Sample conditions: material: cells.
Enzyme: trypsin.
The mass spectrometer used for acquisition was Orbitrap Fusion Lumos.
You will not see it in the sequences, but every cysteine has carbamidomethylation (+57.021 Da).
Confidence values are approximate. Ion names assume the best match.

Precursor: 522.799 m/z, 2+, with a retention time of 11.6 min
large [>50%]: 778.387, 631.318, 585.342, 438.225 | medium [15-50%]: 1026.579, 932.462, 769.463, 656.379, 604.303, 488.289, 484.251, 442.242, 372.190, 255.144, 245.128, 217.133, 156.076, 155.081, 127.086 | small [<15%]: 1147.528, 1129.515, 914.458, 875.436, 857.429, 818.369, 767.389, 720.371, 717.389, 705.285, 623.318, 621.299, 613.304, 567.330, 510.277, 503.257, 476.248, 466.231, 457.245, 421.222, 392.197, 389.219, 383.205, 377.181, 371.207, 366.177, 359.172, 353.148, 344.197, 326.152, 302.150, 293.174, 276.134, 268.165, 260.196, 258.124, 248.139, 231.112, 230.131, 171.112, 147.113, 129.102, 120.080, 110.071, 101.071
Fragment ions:
147.113 → y1 +K
260.196 → y2 +L
488.289 → y4 +PM
585.342 → y5 +P
293.174 → y5++
656.379 → y6 +A
769.463 → y7 +L
276.134 → b2 +QF
389.219 → b3 +L
129.102 → y1-H2O
258.124 → b2-H2O
371.207 → b3-H2O
372.190 → b3-NH3
442.242 → b4-H2O
767.389 → b7-H2O
101.071 → a1
248.139 → a2
326.152 → int PPM
120.080 → immonium F
First choice: QFLAPPMLK, 99%
PTMs: none
Chemical formula: C50H81N11O11S
Share of listed intensity explained: 30%
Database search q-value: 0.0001